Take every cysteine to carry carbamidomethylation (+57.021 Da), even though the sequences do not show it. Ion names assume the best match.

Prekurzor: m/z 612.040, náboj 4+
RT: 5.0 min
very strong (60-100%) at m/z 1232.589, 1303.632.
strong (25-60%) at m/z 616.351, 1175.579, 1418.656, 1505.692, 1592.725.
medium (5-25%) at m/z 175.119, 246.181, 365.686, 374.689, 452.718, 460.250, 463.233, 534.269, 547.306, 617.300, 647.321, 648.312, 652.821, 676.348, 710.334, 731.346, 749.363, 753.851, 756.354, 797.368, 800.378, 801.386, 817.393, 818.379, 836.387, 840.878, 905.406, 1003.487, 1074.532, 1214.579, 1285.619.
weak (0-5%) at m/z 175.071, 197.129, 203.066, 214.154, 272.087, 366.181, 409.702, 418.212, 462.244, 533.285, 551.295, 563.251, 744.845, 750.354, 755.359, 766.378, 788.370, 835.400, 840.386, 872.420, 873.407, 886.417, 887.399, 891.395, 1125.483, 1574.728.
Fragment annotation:
175.119	y1+ +R
460.250	y4+ +PST
616.351	y5+ +R
409.702	y7++ +SD
1003.487	y9+ +NA
1074.532	y10+ +A
1175.579	y11+ +T
1232.589	y12+ +G
1303.632	y13+ +A
1418.656	y14+ +D
1505.692	y15+ +S
1592.725	y16+ +S
840.386	y17++ +S
551.295	b5+
766.378	b7+ +NT
801.386	y7-NH3+
872.420	y8-NH3+
1214.579	y12-H2O+
1285.619	y13-H2O+
744.845	y15-NH3++
1574.728	y16-H2O+
462.244	b4-H2O+
463.233	b4-NH3+
533.285	b5-H2O+
534.269	b5-NH3+
647.321	b6-H2O+
648.312	b6-NH3+
749.363	b7-NH3+
374.689	b7-H2O++
835.400	b8-H2O+
836.387	b8-NH3+
418.212	b8-H2O++
1125.483	b11-NH3+
563.251	b11-NH3++
214.154	a2+
175.071	SS internal
203.066	SD internal
Proposed peptide: QLTHANTSSSDAGTANASDRPSTR (very high)
Mods: none
Matched intensity: 76%
Bond coverage: 14 of 23
Protein's organism: Sordaria macrospora
Neutral mass: 2444.131 Da
Order taken from the database: Q1-A5, N6-T7, N16-A17, S18-D19, P21-T23

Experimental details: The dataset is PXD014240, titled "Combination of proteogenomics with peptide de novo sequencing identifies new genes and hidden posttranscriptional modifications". Sample organism: Sordaria macrospora. Proteolysis: trypsin.